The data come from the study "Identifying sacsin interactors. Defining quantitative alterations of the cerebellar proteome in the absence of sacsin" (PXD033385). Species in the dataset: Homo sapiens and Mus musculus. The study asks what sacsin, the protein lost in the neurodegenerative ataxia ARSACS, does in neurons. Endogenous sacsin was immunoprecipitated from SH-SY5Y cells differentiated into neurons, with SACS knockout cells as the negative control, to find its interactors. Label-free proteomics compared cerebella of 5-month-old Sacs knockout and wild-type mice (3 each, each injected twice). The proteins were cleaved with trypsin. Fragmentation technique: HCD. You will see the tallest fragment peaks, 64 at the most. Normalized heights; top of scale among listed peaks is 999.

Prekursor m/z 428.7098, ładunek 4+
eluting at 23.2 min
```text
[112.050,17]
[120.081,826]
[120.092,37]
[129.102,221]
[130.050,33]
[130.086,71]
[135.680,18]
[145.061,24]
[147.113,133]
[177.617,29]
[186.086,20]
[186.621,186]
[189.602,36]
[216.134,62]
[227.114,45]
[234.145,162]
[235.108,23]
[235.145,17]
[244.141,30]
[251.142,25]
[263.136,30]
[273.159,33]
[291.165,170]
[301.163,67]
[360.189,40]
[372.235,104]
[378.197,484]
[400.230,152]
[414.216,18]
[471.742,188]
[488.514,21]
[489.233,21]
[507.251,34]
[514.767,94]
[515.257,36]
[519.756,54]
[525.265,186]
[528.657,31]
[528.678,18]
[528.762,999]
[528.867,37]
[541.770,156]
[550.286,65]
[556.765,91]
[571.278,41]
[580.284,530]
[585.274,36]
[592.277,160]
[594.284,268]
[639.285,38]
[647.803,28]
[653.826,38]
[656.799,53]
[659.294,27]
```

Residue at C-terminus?
Lysine, symbol K.

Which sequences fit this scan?
1) SRGVEAARDNMFSGSK (0.99)

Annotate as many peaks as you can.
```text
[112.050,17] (?)
[120.081,826] (immonium F)
[120.092,37] (?)
[129.102,221] (y1-H2O)
[130.050,33] (?)
[130.086,71] (y1-NH3)
[135.680,18] (?)
[145.061,24] (internal-SG)
[147.113,133] (y1)
[177.617,29] (?)
[186.086,20] (?)
[186.621,186] (?)
[189.602,36] (y4^2)
[216.134,62] (y2-H2O)
[227.114,45] (b2-NH3)
[234.145,162] (y2)
[235.108,23] (internal-FS)
[235.145,17] (?)
[244.141,30] (b2)
[251.142,25] (?)
[263.136,30] (y5^2)
[273.159,33] (y3-H2O)
[291.165,170] (y3)
[301.163,67] (b3)
[360.189,40] (y4-H2O)
[372.235,104] (a4)
[378.197,484] (y4)
[400.230,152] (b4)
[414.216,18] (?)
[471.742,188] (b9^2)
[488.514,21] (?)
[489.233,21] (?)
[507.251,34] (y5-H2O)
[514.767,94] (?)
[515.257,36] (?)
[519.756,54] (b10-H2O^2)
[525.265,186] (y5)
[528.657,31] (?)
[528.678,18] (?)
[528.762,999] (b10^2)
[528.867,37] (?)
[541.770,156] (?)
[550.286,65] (?)
[556.765,91] (y10^2)
[571.278,41] (prec^3)
[580.284,530] (?)
[585.274,36] (b11-H2O^2)
[592.277,160] (y11^2)
[594.284,268] (b11^2)
[639.285,38] (y6-NH3)
[647.803,28] (y12-H2O^2)
[653.826,38] (?)
[656.799,53] (y12^2)
[659.294,27] (?)
```

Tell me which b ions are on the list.
b2, b3, b4, b9, b10 and b11.

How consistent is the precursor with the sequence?
Calc. m/z 428.7100, error -0.4 ppm.

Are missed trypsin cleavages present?
Missed after R2 and R8; count 2.